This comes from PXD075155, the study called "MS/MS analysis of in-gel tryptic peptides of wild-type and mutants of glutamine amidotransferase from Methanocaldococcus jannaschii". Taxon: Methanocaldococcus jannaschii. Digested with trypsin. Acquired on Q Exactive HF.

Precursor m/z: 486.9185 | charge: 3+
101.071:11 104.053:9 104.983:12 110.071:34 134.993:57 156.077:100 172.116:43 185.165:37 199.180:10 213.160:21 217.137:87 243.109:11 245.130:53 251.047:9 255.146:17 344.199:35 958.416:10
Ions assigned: 156.077 (y_1 +H), 255.146 (y_2 +V), 245.130 (b_2 +MI), 344.199 (b_3 +V), 217.137 (a_2), 185.165 (internal IV-CO), 213.160 (internal IV), 243.109 (internal GGQ), 101.071 (immonium Q), 104.053 (immonium M), 110.071 (immonium H)
Best candidate: MIVILDNGGQYVH, 85%
Mods: none
Mass error: -0.0 ppm
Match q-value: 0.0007
Protein match: GMP synthase [glutamine-hydrolyzing] subunit A (guaAA, Q58970)
Species: Methanocaldococcus jannaschii
Measured neutral mass: 1457.734 Da